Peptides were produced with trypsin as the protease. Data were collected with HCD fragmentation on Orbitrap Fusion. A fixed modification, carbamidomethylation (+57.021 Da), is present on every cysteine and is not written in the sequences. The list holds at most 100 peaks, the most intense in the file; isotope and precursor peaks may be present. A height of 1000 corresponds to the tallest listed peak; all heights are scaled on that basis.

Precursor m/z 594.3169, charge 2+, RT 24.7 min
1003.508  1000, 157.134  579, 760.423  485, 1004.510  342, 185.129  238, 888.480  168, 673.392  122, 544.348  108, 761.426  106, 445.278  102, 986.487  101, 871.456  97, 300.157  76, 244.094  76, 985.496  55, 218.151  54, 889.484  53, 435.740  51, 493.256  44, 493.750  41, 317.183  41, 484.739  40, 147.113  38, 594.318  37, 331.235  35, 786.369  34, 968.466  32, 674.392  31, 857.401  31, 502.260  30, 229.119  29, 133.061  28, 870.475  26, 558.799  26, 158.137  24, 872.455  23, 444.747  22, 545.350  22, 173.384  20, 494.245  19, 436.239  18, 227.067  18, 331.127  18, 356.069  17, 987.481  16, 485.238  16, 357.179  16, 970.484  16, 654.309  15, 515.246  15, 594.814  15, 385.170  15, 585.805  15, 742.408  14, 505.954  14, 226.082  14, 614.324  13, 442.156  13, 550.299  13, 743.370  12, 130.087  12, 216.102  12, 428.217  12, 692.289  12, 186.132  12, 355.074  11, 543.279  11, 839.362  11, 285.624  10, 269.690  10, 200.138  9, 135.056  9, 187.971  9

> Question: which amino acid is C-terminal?
K, lysine.

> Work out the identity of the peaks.
130.087 -> y1-NH3+, 147.113 -> y1+, 157.134 -> a2+, 158.137 -> a2+ iso1, 185.129 -> b2+, 186.132 -> b2+ iso1, 200.138 -> y2-H2O+, 218.151 -> y2+, 229.119 -> internal ID, 244.094 -> internal DQ, 300.157 -> b3+, 331.127 -> internal DQS, 331.235 -> y3+, 357.179 -> internal IDQ, 428.217 -> b4+, 435.740 -> y8-H2O++, 436.239 -> y8-H2O++ iso1, 444.747 -> y8++, 445.278 -> y4+, 493.256 -> y9-H2O++, 493.750 -> y9-NH3++, 502.260 -> y9++, 515.246 -> b5+, 544.348 -> y5+, 545.350 -> y5+ iso1, 558.799 -> y10++, 585.805 -> p-NH3++, 594.318 -> p++, 594.814 -> p++ iso1, 673.392 -> y6+, 674.392 -> y6+ iso1, 742.408 -> y7-H2O+, 760.423 -> y7+, 761.426 -> y7+ iso1, 857.401 -> b8+, 870.475 -> y8-H2O+, 871.456 -> y8-NH3+, 872.455 -> y8-NH3+ iso1, 888.480 -> y8+, 889.484 -> y8+ iso1, 970.484 -> b9+, 985.496 -> y9-H2O+, 986.487 -> y9-NH3+, 1003.508 -> y9+, 1004.510 -> y9+ iso1

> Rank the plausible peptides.
AIDQSEVNLAK [99%]

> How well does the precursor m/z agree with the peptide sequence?
Theory gives m/z 594.3170; the error is then -0.1 ppm.